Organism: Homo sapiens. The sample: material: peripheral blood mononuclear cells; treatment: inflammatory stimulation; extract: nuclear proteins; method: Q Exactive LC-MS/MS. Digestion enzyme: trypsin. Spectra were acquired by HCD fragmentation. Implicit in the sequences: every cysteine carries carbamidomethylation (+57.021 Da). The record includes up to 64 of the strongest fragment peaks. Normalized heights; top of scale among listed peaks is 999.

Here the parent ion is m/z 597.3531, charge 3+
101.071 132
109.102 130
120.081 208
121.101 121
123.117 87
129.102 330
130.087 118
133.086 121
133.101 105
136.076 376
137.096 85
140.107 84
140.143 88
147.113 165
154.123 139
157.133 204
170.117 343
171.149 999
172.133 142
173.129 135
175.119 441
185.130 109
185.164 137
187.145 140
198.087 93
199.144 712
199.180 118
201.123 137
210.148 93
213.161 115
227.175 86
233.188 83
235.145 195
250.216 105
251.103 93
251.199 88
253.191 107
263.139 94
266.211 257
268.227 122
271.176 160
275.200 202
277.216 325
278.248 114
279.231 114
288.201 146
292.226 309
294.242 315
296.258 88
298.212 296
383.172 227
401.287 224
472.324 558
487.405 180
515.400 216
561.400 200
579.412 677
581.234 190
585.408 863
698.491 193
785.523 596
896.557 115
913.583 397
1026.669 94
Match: VVVYSN(deam)TIQSIIAIIR
Confidence: 98%
PTMs: deamidation on N6; Molecular formula: C82H140N20O24; Mass error: +1.4 ppm; Share of listed intensity explained: 53%; Cleavages seen: 11 of 15; Neutral mass: 1789.037 Da; Residues the ladder does not order: Y4-T7
Fragment ions: 175.119: y1+; 288.201: y2+; 401.287: y3+; 472.324: y4+; 585.408: y5+; 698.491: y6+; 785.523: y7+; 913.583: y8+; 1026.669: y9+; 199.144: b2+; 298.212: b3+; 271.176: y2-NH3+; 896.557: y8-NH3+; 171.149: a2+; 157.133: internal IA-CO; 173.129: internal SI-CO; 185.130: internal IA; 199.180: internal II-CO; 201.123: internal SI; 227.175: internal II; 235.145: internal VY-CO; 251.103: internal YS; 263.139: internal VY; 101.071: immonium Q; 136.076: immonium Y